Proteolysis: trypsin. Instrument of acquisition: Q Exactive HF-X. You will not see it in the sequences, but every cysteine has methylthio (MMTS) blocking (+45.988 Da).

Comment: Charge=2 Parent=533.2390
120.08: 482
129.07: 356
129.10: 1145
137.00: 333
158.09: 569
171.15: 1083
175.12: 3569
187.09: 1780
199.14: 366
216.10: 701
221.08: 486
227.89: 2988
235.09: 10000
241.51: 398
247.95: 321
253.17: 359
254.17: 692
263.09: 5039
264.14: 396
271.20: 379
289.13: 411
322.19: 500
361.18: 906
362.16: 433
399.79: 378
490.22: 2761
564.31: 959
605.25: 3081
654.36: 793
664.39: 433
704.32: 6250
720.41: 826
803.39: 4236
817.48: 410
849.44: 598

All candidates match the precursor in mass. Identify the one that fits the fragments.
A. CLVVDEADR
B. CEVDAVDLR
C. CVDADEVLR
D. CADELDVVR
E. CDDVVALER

CLVVDEADR, candidate A. Matching the b and y ions to the spectrum gives 8 for A, 1 for B, 1 for C, 1 for D and 1 for E.

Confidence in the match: near certain
Peak annotations:
235.09	a2+
704.32	y6+
263.09	b2+
803.39	y7+
175.12	y1+
605.25	y5+
490.22	y4+
171.15	int VV-CO
361.18	y3+
158.09	y1-NH3+
362.16	b3+
199.14	int VV